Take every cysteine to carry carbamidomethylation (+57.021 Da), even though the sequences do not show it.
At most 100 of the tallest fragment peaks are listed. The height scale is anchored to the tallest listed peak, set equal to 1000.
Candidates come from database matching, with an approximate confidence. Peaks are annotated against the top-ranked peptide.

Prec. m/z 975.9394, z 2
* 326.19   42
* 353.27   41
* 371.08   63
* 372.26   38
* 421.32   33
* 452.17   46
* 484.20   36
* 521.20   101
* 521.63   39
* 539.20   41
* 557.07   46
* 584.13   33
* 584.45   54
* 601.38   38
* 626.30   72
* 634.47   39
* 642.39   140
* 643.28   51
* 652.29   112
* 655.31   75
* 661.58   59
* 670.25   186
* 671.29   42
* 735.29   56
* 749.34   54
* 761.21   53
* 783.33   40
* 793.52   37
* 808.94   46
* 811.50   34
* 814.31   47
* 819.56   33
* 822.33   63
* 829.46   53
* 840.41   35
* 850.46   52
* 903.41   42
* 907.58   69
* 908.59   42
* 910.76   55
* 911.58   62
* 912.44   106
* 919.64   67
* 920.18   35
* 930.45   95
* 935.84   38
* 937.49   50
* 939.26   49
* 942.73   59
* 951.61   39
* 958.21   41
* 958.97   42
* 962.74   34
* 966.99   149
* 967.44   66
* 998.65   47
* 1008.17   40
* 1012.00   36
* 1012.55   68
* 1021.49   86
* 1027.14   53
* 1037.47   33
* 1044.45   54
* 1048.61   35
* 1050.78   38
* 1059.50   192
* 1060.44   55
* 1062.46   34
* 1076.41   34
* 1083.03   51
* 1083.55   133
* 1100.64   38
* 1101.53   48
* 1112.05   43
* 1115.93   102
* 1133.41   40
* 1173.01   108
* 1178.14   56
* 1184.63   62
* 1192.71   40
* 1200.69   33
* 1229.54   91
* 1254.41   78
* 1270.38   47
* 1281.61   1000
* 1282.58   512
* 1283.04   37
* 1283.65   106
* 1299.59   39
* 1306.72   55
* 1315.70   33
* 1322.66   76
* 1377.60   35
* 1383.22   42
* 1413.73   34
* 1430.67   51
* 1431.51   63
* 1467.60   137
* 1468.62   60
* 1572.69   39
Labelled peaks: 521.20 y3 | 850.46 y6 | 1021.49 y8 | 1281.61 y10 | 1467.60 y11 | 326.19 b3 | 484.20 b5 | 670.25 b6 | 930.45 b8 | 1044.45 b9 | 1101.53 b10 | 1315.70 b12 | 1430.67 b13 | 652.29 b6-H2O | 912.44 b8-H2O | 1083.55 b10-H2O | 1413.73 b13-NH3 | 1572.69 b14-H2O | 642.39 a6 | 966.99 p-H2O++ | 671.29 b6 isotope | 1282.58 y10 isotope | 1468.62 y11 isotope
Call: LPDGTWPYNGTLDCWR
Conf.: confident, 99%
Other contenders: n/a
Modified residues: only the fixed ones
Calculated mass: 1949.8730 Da
Mass error: -4.5 ppm
Bonds covered: 8 of 15
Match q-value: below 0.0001
Protein: Mitochondrial carrier protein (AB1Y20_003624, A0AB34J5C6)
Protein positions: 280-295
Organism: Prymnesium parvum
Precursor neutral mass: 1949.864 Da

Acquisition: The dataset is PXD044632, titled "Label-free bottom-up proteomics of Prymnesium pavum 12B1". Species of origin: Prymnesium parvum. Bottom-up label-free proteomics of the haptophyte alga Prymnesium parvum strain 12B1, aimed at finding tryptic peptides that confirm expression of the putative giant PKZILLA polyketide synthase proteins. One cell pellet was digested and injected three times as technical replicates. Protease used: trypsin. Which instrument and fragmentation? Orbitrap Fusion and CID. The fragment scans are low resolution (about ±0.5 m/z).